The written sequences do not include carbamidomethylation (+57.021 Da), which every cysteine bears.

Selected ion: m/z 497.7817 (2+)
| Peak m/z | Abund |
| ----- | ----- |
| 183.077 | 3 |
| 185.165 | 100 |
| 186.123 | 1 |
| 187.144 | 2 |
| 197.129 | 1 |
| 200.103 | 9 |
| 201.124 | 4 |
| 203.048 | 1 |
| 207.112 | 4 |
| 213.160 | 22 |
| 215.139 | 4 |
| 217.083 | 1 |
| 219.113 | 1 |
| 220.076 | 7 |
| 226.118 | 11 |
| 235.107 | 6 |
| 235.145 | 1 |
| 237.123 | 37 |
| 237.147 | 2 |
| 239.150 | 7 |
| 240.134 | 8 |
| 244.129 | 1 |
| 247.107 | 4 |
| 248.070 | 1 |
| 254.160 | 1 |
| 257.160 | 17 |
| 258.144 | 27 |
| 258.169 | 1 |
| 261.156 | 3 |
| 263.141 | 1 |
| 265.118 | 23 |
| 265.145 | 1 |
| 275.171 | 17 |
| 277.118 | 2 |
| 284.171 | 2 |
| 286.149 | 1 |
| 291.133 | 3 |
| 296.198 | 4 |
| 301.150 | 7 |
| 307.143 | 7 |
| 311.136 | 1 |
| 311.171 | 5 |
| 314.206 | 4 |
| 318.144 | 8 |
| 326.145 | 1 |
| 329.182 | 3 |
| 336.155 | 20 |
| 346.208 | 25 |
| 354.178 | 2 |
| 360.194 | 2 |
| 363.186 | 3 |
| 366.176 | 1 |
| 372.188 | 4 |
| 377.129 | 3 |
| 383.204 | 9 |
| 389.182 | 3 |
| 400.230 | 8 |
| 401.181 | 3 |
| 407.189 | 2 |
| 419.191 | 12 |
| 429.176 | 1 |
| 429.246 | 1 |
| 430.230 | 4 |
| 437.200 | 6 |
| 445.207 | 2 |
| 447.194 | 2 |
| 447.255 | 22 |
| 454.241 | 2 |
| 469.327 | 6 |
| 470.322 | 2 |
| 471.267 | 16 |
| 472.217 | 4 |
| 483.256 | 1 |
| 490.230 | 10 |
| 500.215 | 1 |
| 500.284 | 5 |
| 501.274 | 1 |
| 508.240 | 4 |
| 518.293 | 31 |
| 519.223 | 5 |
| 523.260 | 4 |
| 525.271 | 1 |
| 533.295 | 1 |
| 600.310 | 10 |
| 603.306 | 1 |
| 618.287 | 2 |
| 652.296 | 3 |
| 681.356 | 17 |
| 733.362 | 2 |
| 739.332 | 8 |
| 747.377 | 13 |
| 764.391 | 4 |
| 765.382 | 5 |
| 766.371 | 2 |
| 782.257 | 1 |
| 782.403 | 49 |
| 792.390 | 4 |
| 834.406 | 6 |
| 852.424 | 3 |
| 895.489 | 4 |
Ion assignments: 275.171 (y2 +QK); 346.208 (y3 +A); 447.255 (y4 +T); 518.293 (y5 +A); 681.356 (y6 +Y); 782.403 (y7 +T); 895.489 (y8 +I); 213.160 (b2 +VI); 314.206 (b3 +T); 257.160 (y2-H2O); 258.144 (y2-NH3); 329.182 (y3-NH3); 429.246 (y4-H2O); 430.230 (y4-NH3); 500.284 (y5-H2O); 764.391 (y7-H2O); 765.382 (y7-NH3); 296.198 (b3-H2O); 185.165 (a2); 187.144 (internal IT-CO); 197.129 (internal IT-H2O); 200.103 (internal AQ); 207.112 (internal YA-CO); 215.139 (internal IT); 226.118 (internal ATA-H2O); 235.107 (internal YA); 237.123 (internal TY-CO); 244.129 (internal ATA); 247.107 (internal TY-H2O); 265.118 (internal TY); 301.150 (internal TAQ); 318.144 (internal TYA-H2O); 336.155 (internal TYA); 372.188 (internal ATAQ); 407.189 (internal YATA); 437.200 (internal TYAT)
Top hit: VITYATAQK
Match confidence: 99%
Other contenders: n/a
Calculated mass: 993.5495 Da
Mass error: -0.7 ppm
Matched intensity: 69%
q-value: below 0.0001
Protein match: Dynein heavy chain (LMXM_33_0410, E9B4K9)
Position in protein: 64-72
Protein's organism: Leishmania mexicana
Precursor neutral mass: 993.549 Da

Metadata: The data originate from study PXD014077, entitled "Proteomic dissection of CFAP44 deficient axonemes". The sample is from Leishmania mexicana MHOM/GT/2001/U1103. Experimental condition: strain: MHOM/GT/2001/U1103 Cas9 T7; material: flagellar skeletons (axonemes) of promastigotes; genotype: parental (Cas9 T7); extract: detergent- and salt-insoluble flagellar skeleton fraction. Proteolysis was carried out with trypsin. Peptides were fragmented with HCD and the spectra were recorded on Q Exactive.